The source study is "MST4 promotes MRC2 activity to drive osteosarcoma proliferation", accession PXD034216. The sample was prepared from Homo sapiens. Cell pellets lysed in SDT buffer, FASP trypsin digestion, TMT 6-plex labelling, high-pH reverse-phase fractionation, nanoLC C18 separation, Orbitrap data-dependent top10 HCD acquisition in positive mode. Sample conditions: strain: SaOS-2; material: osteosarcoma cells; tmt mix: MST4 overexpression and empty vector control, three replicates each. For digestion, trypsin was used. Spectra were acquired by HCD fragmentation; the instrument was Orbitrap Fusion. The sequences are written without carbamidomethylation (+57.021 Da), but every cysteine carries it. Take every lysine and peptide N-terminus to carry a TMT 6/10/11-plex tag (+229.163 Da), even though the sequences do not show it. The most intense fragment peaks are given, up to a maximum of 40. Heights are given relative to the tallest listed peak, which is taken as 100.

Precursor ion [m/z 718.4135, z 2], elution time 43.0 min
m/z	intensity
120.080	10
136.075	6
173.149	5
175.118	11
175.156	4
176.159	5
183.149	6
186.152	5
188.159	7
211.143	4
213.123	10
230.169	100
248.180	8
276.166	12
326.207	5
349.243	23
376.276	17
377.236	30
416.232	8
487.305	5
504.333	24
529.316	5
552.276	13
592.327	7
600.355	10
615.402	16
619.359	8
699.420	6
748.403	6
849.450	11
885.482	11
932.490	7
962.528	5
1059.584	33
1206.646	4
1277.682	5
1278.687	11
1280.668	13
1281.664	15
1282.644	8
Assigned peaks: 120.08 is immonium F, 230.17 is tag ion, 349.24 is a1, 376.28 is y1, 377.24 is b1, 487.31 is y2-NH3, 504.33 is y2, 619.36 is y3, 748.40 is y4, 849.45 is y5, 932.49 is b6, 962.53 is y6, 1059.58 is y7
Candidate sequences:
* FPLTEDQK: 0.99
PTMs: only the fixed ones
Precursor error: +0.0 ppm
Explained intensity: 56%
Cleavages seen: 7 of 7
Residues whose order the peaks leave open: none